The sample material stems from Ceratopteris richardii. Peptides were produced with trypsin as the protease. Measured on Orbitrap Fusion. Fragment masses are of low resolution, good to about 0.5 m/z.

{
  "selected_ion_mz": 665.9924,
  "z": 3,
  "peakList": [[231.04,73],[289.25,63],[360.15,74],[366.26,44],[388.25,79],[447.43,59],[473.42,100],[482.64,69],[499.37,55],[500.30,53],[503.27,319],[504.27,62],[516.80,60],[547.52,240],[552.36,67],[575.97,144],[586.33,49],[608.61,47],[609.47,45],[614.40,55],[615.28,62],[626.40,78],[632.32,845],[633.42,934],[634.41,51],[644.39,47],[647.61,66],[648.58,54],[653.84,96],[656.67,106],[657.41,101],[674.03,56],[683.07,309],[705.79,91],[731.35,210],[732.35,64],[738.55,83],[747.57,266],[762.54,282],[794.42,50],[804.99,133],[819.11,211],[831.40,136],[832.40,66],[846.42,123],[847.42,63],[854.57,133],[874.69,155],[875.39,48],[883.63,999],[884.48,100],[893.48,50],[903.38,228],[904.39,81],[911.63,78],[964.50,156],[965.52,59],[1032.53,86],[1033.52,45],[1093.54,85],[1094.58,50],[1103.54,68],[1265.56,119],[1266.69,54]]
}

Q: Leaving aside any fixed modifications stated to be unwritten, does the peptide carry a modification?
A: No reportable modification.

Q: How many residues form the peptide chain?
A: It has 18 residues.

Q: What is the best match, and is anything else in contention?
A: TEEIIAHVAEGDVEDVNR
Estimated confidence: 0.99

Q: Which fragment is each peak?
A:
231.04	b2
289.25	y2
360.15	b3
366.26	y6^2
388.25	y3
503.27	y4
504.27	y4 iso1
516.80	y9^2
547.52	b10^2
552.36	y10^2
575.97	b11^2
586.33	b5
615.28	y5-NH3
632.32	y5
633.42	b12^2
657.41	b6
683.07	b13^2
705.79	y13^2
731.35	y6
732.35	y6 iso1
738.55	b14-H2O^2
747.57	b14^2
762.54	y14^2
794.42	b7
804.99	b15^2
819.11	y15^2
846.42	y7
847.42	y7 iso1
854.57	b16^2
874.69	y16-H2O^2
883.63	y16^2
893.48	b8
903.38	y8
904.39	y8 iso1
911.63	b17^2
964.50	b9
965.52	b9 iso1
1032.53	y9
1033.52	y9 iso1
1093.54	b10
1094.58	b10 iso1
1103.54	y10
1265.56	b12
1266.69	b12 iso1

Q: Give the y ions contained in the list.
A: y2, y3, y4, y5, y6, y7, y8, y9, y10, y13, y14, y15 and y16.

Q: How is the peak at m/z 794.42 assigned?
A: The peak at m/z 794.42 belongs to b7, i.e. the first 7 residues (TEEIIAH), charge 1+.

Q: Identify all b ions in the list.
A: b2, b3, b5, b6, b7, b8, b9, b10, b11, b12, b13, b14, b15, b16 and b17.